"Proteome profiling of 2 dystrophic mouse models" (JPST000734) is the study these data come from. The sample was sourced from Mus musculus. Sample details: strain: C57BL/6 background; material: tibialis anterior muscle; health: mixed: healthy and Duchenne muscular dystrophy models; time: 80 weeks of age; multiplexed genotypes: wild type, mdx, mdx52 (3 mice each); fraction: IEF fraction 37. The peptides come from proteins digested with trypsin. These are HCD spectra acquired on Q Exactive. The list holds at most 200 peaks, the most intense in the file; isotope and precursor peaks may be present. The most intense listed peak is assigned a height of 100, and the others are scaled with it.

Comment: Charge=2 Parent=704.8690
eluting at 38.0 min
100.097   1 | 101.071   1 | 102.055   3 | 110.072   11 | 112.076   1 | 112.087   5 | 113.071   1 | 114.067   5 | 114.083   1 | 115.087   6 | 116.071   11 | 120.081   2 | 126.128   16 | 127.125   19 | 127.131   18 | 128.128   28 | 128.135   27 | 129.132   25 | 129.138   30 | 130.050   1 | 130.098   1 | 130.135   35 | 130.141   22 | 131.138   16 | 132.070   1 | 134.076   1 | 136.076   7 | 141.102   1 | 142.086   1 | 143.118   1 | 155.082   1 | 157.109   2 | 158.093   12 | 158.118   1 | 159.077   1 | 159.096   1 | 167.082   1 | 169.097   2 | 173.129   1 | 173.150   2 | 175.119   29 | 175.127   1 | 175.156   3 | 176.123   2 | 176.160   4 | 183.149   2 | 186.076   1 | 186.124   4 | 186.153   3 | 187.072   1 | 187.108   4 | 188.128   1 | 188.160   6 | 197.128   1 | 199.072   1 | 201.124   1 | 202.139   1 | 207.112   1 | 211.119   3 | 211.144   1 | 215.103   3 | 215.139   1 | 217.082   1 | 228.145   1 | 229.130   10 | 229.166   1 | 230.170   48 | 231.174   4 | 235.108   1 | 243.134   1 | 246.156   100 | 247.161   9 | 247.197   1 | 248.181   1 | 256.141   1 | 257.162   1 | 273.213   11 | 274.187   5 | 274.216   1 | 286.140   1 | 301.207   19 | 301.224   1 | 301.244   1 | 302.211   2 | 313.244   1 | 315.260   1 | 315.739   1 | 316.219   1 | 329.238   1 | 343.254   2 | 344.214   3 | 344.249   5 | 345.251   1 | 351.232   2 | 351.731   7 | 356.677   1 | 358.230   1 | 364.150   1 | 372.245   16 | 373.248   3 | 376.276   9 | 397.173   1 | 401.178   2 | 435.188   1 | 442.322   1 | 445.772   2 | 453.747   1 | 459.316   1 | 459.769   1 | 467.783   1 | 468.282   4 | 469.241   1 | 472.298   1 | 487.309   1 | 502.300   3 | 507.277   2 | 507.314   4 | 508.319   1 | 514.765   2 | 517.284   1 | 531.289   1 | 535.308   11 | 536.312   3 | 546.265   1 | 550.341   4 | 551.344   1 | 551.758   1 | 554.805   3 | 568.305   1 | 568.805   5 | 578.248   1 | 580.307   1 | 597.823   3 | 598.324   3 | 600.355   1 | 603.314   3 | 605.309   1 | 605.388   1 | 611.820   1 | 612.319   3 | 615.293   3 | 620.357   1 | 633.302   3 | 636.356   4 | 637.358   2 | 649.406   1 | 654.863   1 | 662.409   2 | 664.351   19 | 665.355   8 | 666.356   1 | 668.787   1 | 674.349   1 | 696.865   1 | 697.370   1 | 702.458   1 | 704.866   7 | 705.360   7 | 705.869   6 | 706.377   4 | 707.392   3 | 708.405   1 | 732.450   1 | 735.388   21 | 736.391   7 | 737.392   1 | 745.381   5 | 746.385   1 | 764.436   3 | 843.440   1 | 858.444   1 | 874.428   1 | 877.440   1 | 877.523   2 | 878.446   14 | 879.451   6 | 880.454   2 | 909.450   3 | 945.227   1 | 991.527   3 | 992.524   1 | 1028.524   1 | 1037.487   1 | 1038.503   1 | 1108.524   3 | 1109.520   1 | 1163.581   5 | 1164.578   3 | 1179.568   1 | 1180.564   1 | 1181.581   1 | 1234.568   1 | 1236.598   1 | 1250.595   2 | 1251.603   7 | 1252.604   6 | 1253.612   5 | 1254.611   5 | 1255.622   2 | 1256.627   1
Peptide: [+229.1629]-AAYEAE[+14.0157]LGDAR
Reliability: 90%
Modified residues: a TMT 6/10/11-plex tag on the N-terminus and methylation on E6
Theoretical neutral mass: 1407.7197 Da
Matched intensity: 73%
Bond coverage: 9 of 10
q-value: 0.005
Species: Mus musculus
Order not fixed by the main ion series: G8-D9
Marked peaks: 175.119 y1, 246.156 y2, 531.289 y5, 674.349 y6, 745.381 y7, 874.428 y8, 1037.487 y9, 1108.524 y10, 301.207 b1, 372.245 b2, 535.308 b3, 664.351 b4, 735.388 b5, 878.446 b6, 991.527 b7, 1163.581 b9, 157.109 y1-H2O, 158.093 y1-NH3, 228.145 y2-H2O, 229.130 y2-NH3, 401.178 y4-NH3, 273.213 a1, 344.249 a2, 507.314 a3, 636.356 a4, 707.392 a5, 704.866 parent^2, 159.077 internal DA-CO, 187.072 internal DA, 187.108 internal AE[+14.0157]-CO, 207.112 internal AY-CO, 215.103 internal AE[+14.0157], 235.108 internal AY, 286.140 internal LGD, 364.150 internal AYE, 435.188 internal AYEA, 102.055 Imm-E, 112.087 Imm-R-NH3, 136.076 Imm-Y, 230.170 whole tag, 126.128 reporter ion, 127.125 reporter ion, 127.131 reporter ion, 128.128 reporter ion, 128.135 reporter ion, 129.132 reporter ion, 129.138 reporter ion, 130.135 reporter ion, 130.141 reporter ion, 131.138 reporter ion, 159.096 y1-NH3 isotope, 176.123 y1 isotope, 231.174 whole tag isotope, 247.161 y2 isotope, 274.216 a1 isotope, 302.211 b1 isotope, 345.251 a2 isotope, 373.248 b2 isotope, 508.319 a3 isotope, 536.312 b3 isotope, 637.358 a4 isotope, 665.355 b4 isotope, 666.356 b4 2nd isotope, 736.391 b5 isotope, 737.392 b5 2nd isotope, 746.385 y7 isotope, 879.451 b6 isotope, 880.454 b6 2nd isotope, 992.524 b7 isotope, 1109.520 y10 isotope, 1164.578 b9 isotope